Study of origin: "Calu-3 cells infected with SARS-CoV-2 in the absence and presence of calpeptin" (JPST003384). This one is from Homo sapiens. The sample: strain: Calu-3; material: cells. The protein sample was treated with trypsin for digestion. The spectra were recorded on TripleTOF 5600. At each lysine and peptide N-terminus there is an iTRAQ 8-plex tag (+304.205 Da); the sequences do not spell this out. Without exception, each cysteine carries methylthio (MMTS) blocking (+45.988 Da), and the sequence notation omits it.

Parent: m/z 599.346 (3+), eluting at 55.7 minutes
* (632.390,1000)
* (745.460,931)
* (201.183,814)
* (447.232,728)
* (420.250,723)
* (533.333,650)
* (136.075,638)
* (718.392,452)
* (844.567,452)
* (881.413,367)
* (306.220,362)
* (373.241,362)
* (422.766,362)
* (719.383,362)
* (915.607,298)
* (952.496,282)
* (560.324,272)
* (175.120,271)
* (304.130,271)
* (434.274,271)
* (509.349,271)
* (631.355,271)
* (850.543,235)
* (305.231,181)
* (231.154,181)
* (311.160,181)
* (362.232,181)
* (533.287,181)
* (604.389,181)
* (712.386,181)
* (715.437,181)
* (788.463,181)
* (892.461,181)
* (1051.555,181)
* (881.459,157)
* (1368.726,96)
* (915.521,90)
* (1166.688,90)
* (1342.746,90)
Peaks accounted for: 175.12 y1 +R | 447.23 y4 +GSQ | 560.32 y5 +L | 631.36 y6 +A | 718.39 y7 +S | 881.46 y8 +Y | 952.50 y9 +A | 1051.56 y10 +V | 420.25 b1 +D | 533.33 b2 +I | 632.39 b3 +V | 844.57 b5 +LV | 604.39 a3 | 136.08 imm. Y
Call: DIVLVAYSALGSQR (prob. 99%)
Modified residues: only the fixed ones
Elemental formula: C73[13C]7H134N21[15N]O24
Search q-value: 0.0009
Order taken from the database: G11-Q13